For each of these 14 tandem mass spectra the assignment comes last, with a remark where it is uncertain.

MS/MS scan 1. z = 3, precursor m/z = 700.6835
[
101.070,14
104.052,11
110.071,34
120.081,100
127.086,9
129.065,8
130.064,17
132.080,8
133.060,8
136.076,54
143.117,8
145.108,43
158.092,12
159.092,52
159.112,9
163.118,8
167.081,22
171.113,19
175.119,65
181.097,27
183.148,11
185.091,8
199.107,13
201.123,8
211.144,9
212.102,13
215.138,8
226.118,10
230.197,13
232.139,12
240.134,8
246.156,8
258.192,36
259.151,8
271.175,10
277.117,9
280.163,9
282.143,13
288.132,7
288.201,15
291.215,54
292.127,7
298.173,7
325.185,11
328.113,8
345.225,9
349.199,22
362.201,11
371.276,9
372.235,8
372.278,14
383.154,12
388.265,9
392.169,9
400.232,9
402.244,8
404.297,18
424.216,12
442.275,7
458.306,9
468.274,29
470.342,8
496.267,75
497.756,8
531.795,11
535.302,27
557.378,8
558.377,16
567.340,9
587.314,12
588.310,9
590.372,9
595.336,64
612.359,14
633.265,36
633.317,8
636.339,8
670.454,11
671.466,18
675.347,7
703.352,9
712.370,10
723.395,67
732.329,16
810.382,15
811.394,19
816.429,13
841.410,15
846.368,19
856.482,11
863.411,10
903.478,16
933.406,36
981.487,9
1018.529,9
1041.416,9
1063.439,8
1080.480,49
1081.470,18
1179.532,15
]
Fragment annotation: 175.119 (y1), 633.265 (y5), 732.329 (y6), 846.368 (y7), 933.406 (y8), 1080.480 (y9), 1179.532 (y10), 349.199 (b2), 496.267 (b3), 595.336 (b4), 723.395 (b5), 158.092 (y1-17), 1063.439 (y9-17), 903.478 (b7-18), 468.274 (a3), 567.340 (a4), 280.163 (internal-PTV-18), 298.173 (internal-PTV), 325.185 (internal-VQP), 328.113 (internal-T[Dehydrated]DE), 101.070 (immonium Q), 104.052 (immonium M), 120.081 (immonium F), 145.108 (cleaved tag)
Ranking:
1. [iTRAQ4plex]-GFFVQPTVFSNVT[Dehydrated]DEMR, 40%
2. [iTRAQ4plex]-GFFVQPTVFSNVTD[Dehydrated]EMR, 35%
3. [iTRAQ4plex]-GFFVQPTVFSNVTDE[Dehydrated]MR, 15%

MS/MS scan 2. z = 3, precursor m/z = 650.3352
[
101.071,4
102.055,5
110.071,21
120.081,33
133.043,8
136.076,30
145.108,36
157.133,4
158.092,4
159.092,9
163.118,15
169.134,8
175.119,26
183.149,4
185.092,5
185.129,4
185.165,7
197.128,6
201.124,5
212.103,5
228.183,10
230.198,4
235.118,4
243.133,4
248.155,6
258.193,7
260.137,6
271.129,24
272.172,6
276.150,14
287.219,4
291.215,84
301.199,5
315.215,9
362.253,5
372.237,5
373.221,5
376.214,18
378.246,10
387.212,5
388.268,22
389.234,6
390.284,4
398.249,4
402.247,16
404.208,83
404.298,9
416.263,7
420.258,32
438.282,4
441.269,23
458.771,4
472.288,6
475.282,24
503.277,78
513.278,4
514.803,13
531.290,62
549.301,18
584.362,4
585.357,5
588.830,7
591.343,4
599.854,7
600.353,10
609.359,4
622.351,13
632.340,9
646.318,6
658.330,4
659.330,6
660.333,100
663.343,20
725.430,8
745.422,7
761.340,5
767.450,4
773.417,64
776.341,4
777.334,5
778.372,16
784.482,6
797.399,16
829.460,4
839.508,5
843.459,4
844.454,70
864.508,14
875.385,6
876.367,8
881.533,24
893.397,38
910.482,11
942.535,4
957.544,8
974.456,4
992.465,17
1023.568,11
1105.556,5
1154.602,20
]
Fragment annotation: 291.215 (y1), 420.258 (y2), 549.301 (y3), 663.343 (y4), 778.372 (y5), 893.397 (y6), 992.465 (y7), 1105.556 (y8), 315.215 (b2), 416.263 (b3), 531.290 (b4), 660.333 (b5), 773.417 (b6), 844.454 (b7), 957.544 (b8), 402.247 (y2-18), 646.318 (y4-17), 761.340 (y5-17), 875.385 (y6-18), 876.367 (y6-17), 974.456 (y7-18), 398.249 (b3-18), 513.278 (b4-18), 287.219 (a2), 388.268 (a3), 632.340 (a5), 745.422 (a6), 157.133 (internal-LA-28), 185.129 (internal-LA), 243.133 (internal-EL), 102.055 (immonium E), 145.108 (cleaved tag)
Ranking:
1. [iTRAQ4plex]-GLTDELALVDN[Deamidated]NEEK[iTRAQ4plex], 95%

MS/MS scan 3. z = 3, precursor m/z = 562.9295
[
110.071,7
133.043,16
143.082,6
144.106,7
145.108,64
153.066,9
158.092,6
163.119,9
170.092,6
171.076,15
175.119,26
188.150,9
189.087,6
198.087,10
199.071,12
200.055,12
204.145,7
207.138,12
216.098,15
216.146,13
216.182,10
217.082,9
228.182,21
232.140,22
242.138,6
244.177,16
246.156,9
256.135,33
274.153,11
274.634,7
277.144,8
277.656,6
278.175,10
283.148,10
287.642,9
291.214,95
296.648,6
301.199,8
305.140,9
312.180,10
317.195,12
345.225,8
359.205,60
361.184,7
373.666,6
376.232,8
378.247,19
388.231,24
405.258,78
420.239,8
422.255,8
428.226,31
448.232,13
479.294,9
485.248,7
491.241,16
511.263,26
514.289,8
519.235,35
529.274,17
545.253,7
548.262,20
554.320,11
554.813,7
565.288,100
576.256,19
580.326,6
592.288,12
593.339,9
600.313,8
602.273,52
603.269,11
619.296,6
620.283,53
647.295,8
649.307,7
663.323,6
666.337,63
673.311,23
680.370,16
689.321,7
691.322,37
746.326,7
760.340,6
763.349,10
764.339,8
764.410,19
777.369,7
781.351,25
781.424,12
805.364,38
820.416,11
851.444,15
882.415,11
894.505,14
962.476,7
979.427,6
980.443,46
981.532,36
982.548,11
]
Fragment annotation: 291.214 (y1), 405.258 (y2), 565.288 (y3), 283.148 (y3^2), 666.337 (y4), 882.415 (y6), 244.177 (b1), 359.205 (b2), 519.235 (b3), 620.283 (b4), 691.322 (b5), 805.364 (b6), 388.231 (y2-17), 548.262 (y3-17), 274.634 (y3-17^2), 649.307 (y4-17), 763.349 (y5-18), 764.339 (y5-17), 979.427 (y7-17), 576.256 (y9-17^2), 602.273 (b4-18), 673.311 (b5-18), 216.182 (a1), 491.241 (a3), 592.288 (a4), 663.323 (a5), 777.369 (a6), 189.087 (internal-TN[Deamidated]-28), 198.087 (internal-NT-18), 199.071 (internal-TN[Deamidated]-18), 216.098 (internal-NT), 217.082 (internal-TN[Deamidated]), 133.043 (immonium C(cam)), 145.108 (cleaved tag)
Ranking:
1. [iTRAQ4plex]-VDC[Carbamidomethyl]TANTN[Deamidated]TC[Carbamidomethyl]NK[iTRAQ4plex], 98%

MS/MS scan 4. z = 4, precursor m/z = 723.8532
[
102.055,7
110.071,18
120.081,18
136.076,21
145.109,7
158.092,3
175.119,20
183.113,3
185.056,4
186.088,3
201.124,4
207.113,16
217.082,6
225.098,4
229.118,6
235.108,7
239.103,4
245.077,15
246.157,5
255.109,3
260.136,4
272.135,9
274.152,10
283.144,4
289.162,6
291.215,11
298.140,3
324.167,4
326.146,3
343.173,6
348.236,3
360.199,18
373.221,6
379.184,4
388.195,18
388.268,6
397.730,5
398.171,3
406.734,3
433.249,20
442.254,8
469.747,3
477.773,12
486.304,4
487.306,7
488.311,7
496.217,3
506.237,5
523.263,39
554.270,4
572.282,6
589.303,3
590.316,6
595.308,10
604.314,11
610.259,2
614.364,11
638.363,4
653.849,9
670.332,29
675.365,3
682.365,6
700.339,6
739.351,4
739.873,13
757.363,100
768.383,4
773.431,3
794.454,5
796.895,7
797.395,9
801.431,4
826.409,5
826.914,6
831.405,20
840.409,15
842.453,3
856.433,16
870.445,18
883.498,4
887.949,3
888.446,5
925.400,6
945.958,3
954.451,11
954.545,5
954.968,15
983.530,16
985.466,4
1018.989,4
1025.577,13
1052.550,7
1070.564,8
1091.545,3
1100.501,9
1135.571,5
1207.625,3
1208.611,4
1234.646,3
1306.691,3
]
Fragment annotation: 175.119 (y1), 289.162 (y2), 360.199 (y3), 523.263 (y4), 670.332 (y5), 379.184 (y6^2), 856.433 (y7), 985.466 (y8), 1100.501 (y9), 274.152 (b1), 388.195 (b2), 572.282 (b4), 700.339 (b5), 757.363 (b6), 870.445 (b7), 983.530 (b8), 1070.564 (b9), 1207.625 (b10), 604.314 (b10^2), 1306.691 (b11), 653.849 (b11^2), 682.365 (b12^2), 739.873 (b13^2), 768.383 (b14^2), 796.895 (b15^2), 840.409 (b16^2), 1018.989 (b19^2), 158.092 (y1-17), 272.135 (y2-17), 343.173 (y3-17), 506.237 (y4-17), 554.270 (b4-18), 739.351 (b6-18), 1052.550 (b9-18), 595.308 (b10-18^2), 831.405 (b16-18^2), 887.949 (b17-18^2), 888.446 (b17-17^2), 945.958 (b18-17^2), 246.157 (a1), 842.453 (a7), 183.113 (internal-IS-18), 186.088 (internal-QG), 201.124 (internal-IS), 207.113 (internal-SF-28), 217.082 (internal-DE-28), 225.098 (internal-SH), 229.118 (internal-ID), 235.108 (internal-SF), 245.077 (internal-DE), 324.167 (internal-SHV), 398.171 (internal-SFY), 496.217 (internal-FYAN), 102.055 (immonium E), 110.071 (immonium H), 120.081 (immonium F), 136.076 (immonium Y), 145.109 (cleaved tag), 797.395 (b15^2+i)
Ranking:
1. [iTRAQ4plex]-ENPSQGLISHVGN[Deamidated]GGSIDEVSFYANR, 98%

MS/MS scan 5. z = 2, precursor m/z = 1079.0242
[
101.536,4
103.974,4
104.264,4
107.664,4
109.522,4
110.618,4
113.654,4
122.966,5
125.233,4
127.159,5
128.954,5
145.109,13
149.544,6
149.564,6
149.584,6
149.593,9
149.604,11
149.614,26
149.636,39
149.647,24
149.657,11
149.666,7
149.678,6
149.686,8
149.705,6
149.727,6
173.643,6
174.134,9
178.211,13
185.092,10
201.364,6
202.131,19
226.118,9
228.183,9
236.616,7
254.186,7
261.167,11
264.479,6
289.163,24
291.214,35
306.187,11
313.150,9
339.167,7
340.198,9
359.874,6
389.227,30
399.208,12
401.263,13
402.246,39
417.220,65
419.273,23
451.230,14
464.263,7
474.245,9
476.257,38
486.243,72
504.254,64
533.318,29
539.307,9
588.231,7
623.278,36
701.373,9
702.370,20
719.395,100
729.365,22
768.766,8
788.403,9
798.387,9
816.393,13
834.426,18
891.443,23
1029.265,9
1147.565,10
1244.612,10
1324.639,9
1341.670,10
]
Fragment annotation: 291.214 (y1), 419.273 (y2), 533.318 (y3), 719.395 (y4), 834.426 (y5), 891.443 (y6), 1147.565 (y9), 1244.612 (y10), 1341.670 (y11), 202.131 (b1), 289.163 (b2), 417.220 (b3), 504.254 (b4), 729.365 (b6), 816.393 (b7), 401.263 (y2-18), 402.246 (y2-17), 702.370 (y4-17), 1324.639 (y11-17), 399.208 (b3-18), 486.243 (b4-18), 798.387 (b7-18), 174.134 (a1), 261.167 (a2), 389.227 (a3), 476.257 (a4), 701.373 (a6), 788.403 (a7), 185.092 (internal-SP), 226.118 (internal-PQ), 313.150 (internal-QSP), 339.167 (internal-SPPG), 451.230 (internal-PPGAQ), 145.109 (cleaved tag)
Ranking:
1. [iTRAQ4plex]-GSQSPQSPPGAQGN[Deamidated]WNQK[iTRAQ4plex], 90%

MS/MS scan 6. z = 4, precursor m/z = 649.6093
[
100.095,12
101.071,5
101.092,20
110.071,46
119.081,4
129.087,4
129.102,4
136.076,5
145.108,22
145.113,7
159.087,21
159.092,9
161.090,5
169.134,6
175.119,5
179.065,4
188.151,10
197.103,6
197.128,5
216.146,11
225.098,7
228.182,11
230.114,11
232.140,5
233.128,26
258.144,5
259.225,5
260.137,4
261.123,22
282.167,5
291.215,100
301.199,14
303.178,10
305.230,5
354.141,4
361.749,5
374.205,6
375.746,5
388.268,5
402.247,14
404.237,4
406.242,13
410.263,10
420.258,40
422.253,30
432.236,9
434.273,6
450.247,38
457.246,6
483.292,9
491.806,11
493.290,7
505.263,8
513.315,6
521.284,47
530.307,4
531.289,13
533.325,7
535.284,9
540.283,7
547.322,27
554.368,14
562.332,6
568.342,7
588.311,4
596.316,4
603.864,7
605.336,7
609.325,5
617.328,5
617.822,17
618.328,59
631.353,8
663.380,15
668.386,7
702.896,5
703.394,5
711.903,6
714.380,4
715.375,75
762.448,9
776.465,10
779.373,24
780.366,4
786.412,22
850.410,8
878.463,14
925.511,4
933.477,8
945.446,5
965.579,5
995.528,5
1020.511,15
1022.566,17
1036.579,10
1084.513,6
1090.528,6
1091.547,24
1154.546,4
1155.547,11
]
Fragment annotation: -
Ranking: unidentified

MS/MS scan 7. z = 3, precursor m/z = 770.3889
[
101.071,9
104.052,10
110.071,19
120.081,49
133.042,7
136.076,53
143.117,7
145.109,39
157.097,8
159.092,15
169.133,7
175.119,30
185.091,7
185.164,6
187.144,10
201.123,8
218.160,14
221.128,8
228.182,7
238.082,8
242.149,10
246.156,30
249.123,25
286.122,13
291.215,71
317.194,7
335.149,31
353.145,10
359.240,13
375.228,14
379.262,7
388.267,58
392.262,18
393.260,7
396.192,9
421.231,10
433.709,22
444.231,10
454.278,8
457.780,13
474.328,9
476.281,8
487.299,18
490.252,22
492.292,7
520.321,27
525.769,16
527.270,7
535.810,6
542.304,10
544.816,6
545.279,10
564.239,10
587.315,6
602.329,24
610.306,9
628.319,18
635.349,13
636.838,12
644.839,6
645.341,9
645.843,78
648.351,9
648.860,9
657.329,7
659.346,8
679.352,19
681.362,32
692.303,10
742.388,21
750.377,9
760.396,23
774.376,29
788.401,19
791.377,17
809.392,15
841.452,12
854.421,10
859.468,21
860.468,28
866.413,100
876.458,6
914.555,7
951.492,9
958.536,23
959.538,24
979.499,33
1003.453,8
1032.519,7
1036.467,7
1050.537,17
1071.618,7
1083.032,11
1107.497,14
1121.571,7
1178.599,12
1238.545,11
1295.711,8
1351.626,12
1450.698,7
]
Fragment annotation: 291.215 (y1), 392.262 (y2), 520.321 (y4), 635.349 (y5), 1036.467 (y8), 1107.497 (y9), 1238.545 (y10), 1351.626 (y11), 1450.698 (y12), 854.421 (y15^2), 246.156 (b1), 359.240 (b2), 487.299 (b3), 602.329 (b4), 659.346 (b5), 760.396 (b6), 859.468 (b7), 958.536 (b8), 1071.618 (b9), 742.388 (b6-18), 841.452 (b7-18), 218.160 (a1), 101.071 (immonium Q), 104.052 (immonium M), 136.076 (immonium Y), 145.109 (cleaved tag), 959.538 (b8+i)
Ranking:
1. [iTRAQ4plex]-TIQDGTVVLMATYDDGATK[iTRAQ4plex] with a sodium ion in place of a proton (+21.982 Da) (unlocalised), 90%

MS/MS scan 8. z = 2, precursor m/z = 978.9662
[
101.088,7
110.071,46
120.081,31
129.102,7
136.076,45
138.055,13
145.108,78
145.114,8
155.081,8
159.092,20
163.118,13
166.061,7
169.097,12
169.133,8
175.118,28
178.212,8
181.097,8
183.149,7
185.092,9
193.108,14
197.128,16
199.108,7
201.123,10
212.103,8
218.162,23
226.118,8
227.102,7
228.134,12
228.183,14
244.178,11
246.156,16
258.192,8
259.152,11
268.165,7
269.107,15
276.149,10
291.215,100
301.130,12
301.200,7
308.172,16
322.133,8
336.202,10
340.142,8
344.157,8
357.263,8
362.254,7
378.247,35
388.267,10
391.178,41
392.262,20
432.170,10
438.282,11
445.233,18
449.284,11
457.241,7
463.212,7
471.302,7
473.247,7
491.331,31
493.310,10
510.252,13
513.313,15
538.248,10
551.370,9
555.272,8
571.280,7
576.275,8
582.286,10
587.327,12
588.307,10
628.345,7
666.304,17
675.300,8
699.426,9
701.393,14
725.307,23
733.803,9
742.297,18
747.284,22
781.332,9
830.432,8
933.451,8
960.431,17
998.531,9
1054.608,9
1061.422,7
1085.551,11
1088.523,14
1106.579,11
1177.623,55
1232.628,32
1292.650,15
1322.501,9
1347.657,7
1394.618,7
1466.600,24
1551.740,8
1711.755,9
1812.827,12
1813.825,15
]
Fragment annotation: 291.215 (y1), 378.247 (y2), 491.331 (y3), 628.345 (y4), 998.531 (y8), 1085.551 (y9), 1232.628 (y10), 1347.657 (y11), 1551.740 (y13), 1711.755 (y14), 246.156 (b1), 463.212 (b3), 725.307 (b5), 1466.600 (b12), 218.162 (a1), 120.081 (immonium F), 145.108 (cleaved tag)
Ranking:
1. [iTRAQ4plex]-TC[Carbamidomethyl]GFDFSGALEDISK[iTRAQ4plex] and a sodium ion in place of a proton (+21.982 Da), position not fixed by the fragments, 90%

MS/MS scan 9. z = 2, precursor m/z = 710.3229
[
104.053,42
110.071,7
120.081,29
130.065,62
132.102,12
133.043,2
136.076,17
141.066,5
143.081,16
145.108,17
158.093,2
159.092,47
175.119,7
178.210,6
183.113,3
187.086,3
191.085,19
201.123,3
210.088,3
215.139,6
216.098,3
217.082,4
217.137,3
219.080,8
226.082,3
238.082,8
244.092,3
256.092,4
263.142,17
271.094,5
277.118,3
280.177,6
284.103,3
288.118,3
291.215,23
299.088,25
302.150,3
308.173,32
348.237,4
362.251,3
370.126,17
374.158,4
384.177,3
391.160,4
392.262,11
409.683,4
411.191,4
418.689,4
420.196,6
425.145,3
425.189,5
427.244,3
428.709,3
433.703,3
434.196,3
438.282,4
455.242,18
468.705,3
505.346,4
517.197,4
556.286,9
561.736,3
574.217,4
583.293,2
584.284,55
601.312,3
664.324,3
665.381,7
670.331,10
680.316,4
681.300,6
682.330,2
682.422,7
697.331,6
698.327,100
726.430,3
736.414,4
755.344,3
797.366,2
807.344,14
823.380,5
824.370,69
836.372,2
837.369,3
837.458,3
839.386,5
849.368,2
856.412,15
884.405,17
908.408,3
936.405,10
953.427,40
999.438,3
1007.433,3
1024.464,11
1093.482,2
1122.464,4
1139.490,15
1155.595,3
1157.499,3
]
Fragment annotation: 132.102 (y1), 263.142 (y2), 308.173 (b1), 455.242 (b2), 584.284 (b3), 698.327 (b4), 884.405 (b5), 1157.499 (b8), 680.316 (b4-18), 681.300 (b4-17), 953.427 (b6-18), 1024.464 (b7-18), 1139.490 (b8-18), 280.177 (a1), 427.244 (a2), 556.286 (a3), 670.331 (a4), 856.412 (a5), 216.098 (internal-EN-28), 226.082 (internal-EN-18), 244.092 (internal-EN), 277.118 (internal-FE), 391.160 (internal-FEN), 104.053 (immonium M), 120.081 (immonium F), 136.076 (immonium Y), 159.092 (immonium W), 145.108 (cleaved tag)
Ranking:
1. [iTRAQ4plex]-YFENWSAS[Formyl]MI, 90%

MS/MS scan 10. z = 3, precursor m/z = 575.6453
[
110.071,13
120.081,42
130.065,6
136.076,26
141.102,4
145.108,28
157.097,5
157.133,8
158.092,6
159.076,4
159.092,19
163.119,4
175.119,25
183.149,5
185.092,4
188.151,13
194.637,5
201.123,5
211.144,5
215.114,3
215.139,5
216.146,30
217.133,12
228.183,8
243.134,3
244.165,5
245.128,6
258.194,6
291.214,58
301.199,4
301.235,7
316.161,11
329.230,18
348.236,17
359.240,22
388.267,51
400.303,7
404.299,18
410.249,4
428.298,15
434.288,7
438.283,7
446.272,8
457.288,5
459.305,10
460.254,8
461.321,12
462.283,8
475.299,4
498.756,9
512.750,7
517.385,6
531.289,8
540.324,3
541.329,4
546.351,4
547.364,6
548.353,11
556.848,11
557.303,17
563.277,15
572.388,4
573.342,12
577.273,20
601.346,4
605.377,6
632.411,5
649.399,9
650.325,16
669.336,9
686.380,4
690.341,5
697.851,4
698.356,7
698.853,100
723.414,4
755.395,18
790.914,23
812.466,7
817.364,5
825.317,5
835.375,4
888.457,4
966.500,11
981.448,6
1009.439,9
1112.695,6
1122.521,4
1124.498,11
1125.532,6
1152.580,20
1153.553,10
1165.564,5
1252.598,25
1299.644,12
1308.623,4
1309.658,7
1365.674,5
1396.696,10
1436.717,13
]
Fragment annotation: 291.214 (y1), 388.267 (y2), 194.637 (y2^2), 459.305 (y3), 572.388 (y4), 723.414 (y5), 966.500 (y7), 1152.580 (y8), 1299.644 (y9), 650.325 (y9^2), 1396.696 (y10), 698.853 (y10^2), 755.395 (y11^2), 216.146 (b1), 329.230 (b2), 690.341 (y10-17^2), 188.151 (a1), 301.235 (a2), 183.149 (internal-LP-28), 211.144 (internal-LP), 217.133 (internal-PF-28), 245.128 (internal-PF), 825.317 (internal-PFWNEE[Cation:Na]), 120.081 (immonium F), 159.092 (immonium W), 145.108 (cleaved tag)
Ranking:
1. [iTRAQ4plex]-ALPFWNEEIAPK[iTRAQ4plex] and a sodium ion in place of a proton (+21.982 Da), position not fixed by the fragments, 90%

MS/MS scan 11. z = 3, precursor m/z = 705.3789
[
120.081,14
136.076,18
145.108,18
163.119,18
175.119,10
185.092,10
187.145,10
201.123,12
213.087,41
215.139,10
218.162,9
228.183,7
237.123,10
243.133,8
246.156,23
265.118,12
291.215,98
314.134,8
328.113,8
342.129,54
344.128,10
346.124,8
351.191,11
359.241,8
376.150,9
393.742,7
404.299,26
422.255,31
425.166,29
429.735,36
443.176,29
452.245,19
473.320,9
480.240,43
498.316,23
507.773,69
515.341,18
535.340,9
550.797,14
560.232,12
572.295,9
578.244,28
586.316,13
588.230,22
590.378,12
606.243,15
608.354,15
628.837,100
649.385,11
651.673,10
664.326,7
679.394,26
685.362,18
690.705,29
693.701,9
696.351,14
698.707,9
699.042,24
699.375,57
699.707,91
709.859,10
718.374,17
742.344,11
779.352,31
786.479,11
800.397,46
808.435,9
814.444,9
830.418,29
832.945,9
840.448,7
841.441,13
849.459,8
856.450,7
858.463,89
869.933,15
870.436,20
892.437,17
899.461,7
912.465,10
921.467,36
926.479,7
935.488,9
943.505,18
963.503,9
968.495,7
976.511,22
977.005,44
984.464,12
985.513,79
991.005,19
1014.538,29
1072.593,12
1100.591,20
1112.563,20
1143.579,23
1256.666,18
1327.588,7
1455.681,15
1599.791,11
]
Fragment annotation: 291.215 (y1), 422.255 (y2), 608.354 (y4), 679.394 (y5), 830.418 (y6), 943.505 (y7), 1014.538 (y8), 507.773 (y8^2), 1143.579 (y9), 572.295 (y9^2), 1256.666 (y10), 628.837 (y10^2), 1599.791 (y13), 800.397 (y13^2), 246.156 (b1), 359.241 (b2), 515.341 (b3), 858.463 (b6), 429.735 (b6^2), 1100.591 (b8), 550.797 (b8^2), 586.316 (b9^2), 718.374 (b11^2), 912.465 (b15^2), 926.479 (y7-17), 869.933 (y14-17^2), 498.316 (b3-17), 840.448 (b6-18), 841.441 (b6-17), 709.859 (b11-17^2), 218.162 (a1), 1072.593 (a8), 699.375 (precursor-18^3), 699.707 (precursor-17^3), 215.139 (internal-IE-28), 237.123 (internal-IE[Cation:Na]-28), 243.133 (internal-IE), 265.118 (internal-IE[Cation:Na]), 344.128 (internal-PMD), 145.108 (cleaved tag), 870.436 (y14-17^2+i)
Ranking:
1. [iTRAQ4plex]-TIRPMDIEAIEASVMK[iTRAQ4plex] + a sodium ion in place of a proton (+21.982 Da) (site open), 90%

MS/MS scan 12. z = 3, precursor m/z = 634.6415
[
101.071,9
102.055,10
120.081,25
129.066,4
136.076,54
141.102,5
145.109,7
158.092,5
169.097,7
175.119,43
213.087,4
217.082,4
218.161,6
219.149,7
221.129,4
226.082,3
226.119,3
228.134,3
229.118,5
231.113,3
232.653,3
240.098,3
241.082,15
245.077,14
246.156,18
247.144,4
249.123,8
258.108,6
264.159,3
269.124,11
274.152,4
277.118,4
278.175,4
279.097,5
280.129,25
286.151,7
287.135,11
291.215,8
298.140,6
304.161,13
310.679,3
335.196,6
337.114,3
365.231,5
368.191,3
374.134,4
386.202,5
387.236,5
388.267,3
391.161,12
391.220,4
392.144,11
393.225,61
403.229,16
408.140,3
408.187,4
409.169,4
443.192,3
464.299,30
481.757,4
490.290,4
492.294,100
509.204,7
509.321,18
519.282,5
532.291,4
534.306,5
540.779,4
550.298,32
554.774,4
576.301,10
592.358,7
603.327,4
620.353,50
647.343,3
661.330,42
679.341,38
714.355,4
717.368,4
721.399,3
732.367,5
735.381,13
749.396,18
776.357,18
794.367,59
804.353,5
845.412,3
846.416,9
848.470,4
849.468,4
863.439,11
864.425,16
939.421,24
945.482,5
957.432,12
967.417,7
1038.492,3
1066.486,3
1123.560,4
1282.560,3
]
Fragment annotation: 175.119 (y1), 304.161 (y2), 403.229 (y3), 550.298 (y4), 679.341 (y5), 794.367 (y6), 957.432 (y7), 1282.560 (y10), 246.156 (b1), 393.225 (b2), 492.294 (b3), 620.353 (b4), 749.396 (b5), 846.416 (b6), 945.482 (b7), 158.092 (y1-17), 286.151 (y2-18), 287.135 (y2-17), 386.202 (y3-17), 532.291 (y4-18), 661.330 (y5-18), 776.357 (y6-18), 939.421 (y7-18), 1038.492 (y8-18), 603.327 (b4-17), 732.367 (b5-17), 218.161 (a1), 365.231 (a2), 464.299 (a3), 592.358 (a4), 721.399 (a5), 217.082 (internal-DE-28), 219.149 (internal-FV-28), 228.134 (internal-VQ), 229.118 (internal-VE), 240.098 (internal-QE-18), 245.077 (internal-DE), 247.144 (internal-FV), 249.123 (internal-EF-28), 258.108 (internal-QE), 277.118 (internal-EF), 279.097 (internal-YD), 374.134 (internal-DEF-18), 392.144 (internal-DEF), 408.140 (internal-YDE), 101.071 (immonium Q), 102.055 (immonium E), 120.081 (immonium F), 136.076 (immonium Y), 145.109 (cleaved tag)
Ranking:
1. [iTRAQ4plex]-TFVQEN[Ammonia-loss]VYDEFVER, 70%

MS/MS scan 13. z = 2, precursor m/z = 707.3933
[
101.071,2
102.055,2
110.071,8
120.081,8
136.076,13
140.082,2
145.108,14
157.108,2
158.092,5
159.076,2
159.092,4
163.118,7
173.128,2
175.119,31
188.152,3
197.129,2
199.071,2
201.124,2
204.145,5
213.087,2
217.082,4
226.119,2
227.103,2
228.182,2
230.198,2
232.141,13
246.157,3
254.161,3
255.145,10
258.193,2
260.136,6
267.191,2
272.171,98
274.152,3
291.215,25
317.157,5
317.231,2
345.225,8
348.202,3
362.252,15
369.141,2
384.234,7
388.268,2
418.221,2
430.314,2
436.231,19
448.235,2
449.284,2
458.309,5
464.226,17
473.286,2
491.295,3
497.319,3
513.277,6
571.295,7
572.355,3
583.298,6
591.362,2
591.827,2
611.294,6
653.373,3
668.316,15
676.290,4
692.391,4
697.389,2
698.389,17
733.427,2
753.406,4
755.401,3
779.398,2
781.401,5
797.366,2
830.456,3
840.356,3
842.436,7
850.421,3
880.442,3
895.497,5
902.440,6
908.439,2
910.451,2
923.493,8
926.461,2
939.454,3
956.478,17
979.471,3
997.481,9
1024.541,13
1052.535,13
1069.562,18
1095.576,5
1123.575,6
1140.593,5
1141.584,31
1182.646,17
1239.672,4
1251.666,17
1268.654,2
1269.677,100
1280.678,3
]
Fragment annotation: 291.215 (y1), 362.252 (y2), 491.295 (y3), 755.401 (y5), 842.436 (y6), 956.478 (y7), 1069.562 (y8), 1182.646 (y9), 591.827 (y9^2), 232.141 (b1), 345.225 (b2), 458.309 (b3), 572.355 (b4), 923.493 (b7), 1052.535 (b8), 1123.575 (b9), 473.286 (y3-18), 939.454 (y7-17), 204.145 (a1), 317.231 (a2), 430.314 (a3), 895.497 (a7), 1024.541 (a8), 1095.576 (a9), 698.389 (precursor-18^2), 102.055 (immonium E), 145.108 (cleaved tag)
Ranking:
1. [iTRAQ4plex]-SLLNSLEEAK[iTRAQ4plex] and a sodium ion in place of a proton (+21.982 Da), position not fixed by the fragments, 90%

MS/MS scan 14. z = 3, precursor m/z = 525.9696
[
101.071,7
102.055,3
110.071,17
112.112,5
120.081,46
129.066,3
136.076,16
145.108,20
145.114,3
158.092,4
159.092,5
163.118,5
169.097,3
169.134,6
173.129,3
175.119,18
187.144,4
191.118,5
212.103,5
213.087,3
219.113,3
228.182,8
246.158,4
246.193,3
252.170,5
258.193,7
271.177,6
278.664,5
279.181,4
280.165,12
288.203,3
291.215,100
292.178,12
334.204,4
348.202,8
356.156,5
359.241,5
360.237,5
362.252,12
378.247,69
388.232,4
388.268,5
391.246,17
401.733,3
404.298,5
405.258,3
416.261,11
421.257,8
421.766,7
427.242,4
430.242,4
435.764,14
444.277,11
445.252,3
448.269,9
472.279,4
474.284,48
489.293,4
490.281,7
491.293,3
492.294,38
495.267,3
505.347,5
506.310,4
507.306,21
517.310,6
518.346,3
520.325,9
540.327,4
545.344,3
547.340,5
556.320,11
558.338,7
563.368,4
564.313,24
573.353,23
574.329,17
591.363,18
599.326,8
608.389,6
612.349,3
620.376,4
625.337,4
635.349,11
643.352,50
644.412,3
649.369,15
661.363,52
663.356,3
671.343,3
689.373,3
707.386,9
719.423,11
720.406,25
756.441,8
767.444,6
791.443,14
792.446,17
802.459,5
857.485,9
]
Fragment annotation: 175.119 (y1), 288.203 (y2), 359.241 (y3), 416.261 (y4), 517.310 (y5), 574.329 (y6), 643.352 (y7), 756.441 (y8), 857.485 (y9), 292.178 (b1), 391.246 (b2), 492.294 (b3), 591.363 (b4), 719.423 (b5), 158.092 (y1-17), 271.177 (y2-17), 556.320 (y6-18), 278.664 (y6-18^2), 625.337 (y7-18), 474.284 (b3-18), 573.353 (b4-18), 802.459 (b6-18), 563.368 (a4), 101.071 (immonium Q), 120.081 (immonium F), 145.108 (cleaved tag)
Ranking:
1. [iTRAQ4plex]-FVTVQTIS[Dehydrated]GTGALR, 50%
2. [iTRAQ4plex]-FVTVQT[Dehydrated]ISGTGALR, 40%

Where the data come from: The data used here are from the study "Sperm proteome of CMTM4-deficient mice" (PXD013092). Organism(s): Mus musculus. Sample conditions: material: sperm; itraq mix: Cmtm4 knockout and wild type. Cleavage enzyme: trypsin. Spectra were acquired on Q Exactive.